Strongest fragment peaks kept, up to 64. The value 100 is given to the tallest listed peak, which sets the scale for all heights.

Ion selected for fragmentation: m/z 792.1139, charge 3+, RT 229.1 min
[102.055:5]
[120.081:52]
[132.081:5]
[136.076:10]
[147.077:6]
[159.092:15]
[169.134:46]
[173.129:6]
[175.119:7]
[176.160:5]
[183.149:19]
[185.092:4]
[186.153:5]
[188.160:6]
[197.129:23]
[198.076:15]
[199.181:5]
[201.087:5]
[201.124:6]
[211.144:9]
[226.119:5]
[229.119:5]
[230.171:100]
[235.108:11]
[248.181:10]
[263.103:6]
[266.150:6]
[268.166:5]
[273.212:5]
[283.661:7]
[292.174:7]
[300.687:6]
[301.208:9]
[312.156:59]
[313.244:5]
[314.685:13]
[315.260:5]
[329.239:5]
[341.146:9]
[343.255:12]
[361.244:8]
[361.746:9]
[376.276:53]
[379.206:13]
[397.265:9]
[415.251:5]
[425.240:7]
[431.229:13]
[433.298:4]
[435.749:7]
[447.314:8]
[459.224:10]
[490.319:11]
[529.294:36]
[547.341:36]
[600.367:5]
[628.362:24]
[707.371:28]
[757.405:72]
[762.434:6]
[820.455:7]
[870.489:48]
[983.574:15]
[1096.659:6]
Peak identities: 376.276 is y1 +K[TMT6plex], 490.319 is y2 +N, 547.341 is y3 +G, 707.371 is y4 +C[Carbamidomethyl], 820.455 is y5 +I, 301.208 is b1 +[TMT6plex]-A, 415.251 is b2 +N, 529.294 is b3 +N, 628.362 is b4 +V, 757.405 is b5 +E, 870.489 is b6 +I, 983.574 is b7 +I, 1096.659 is b8 +L, 273.212 is a1, 600.367 is a4, 169.134 is internal PV-CO, 183.149 is internal LP-CO, 197.129 is internal PV, 201.124 is internal VE-CO, 211.144 is internal LP, 229.119 is internal VE, 235.108 is internal DF-CO, 263.103 is internal DF, 312.156 is internal PVD, 425.240 is internal LPVD, 459.224 is internal PVDF, 102.055 is immonium E, 120.081 is immonium F, 230.171 is cleaved tag
Suggested sequence: [TMT6plex]-ANNVEIILPVDFIC[Carbamidomethyl]GNK[TMT6plex]
Confidence in the match: very high, 99%
Also possible: none in contention
PTMs: a TMT 6/10/11-plex tag on the N-terminus, carbamidomethylation on C14 and a TMT 6/10/11-plex tag on K17; Molecular formula: C101[13C]8H178N24[15N]2O30S; Error: +2.8 ppm; Explained intensity: 73%; Measured neutral mass: 2373.320 Da; Residues the ladder does not order: P9-F12

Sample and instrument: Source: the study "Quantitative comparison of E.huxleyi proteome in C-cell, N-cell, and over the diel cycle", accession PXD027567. Organism(s): Emiliania huxleyi. Proteins were cut into peptides with trypsin. Precursors were fragmented using HCD; instrument: Q Exactive HF.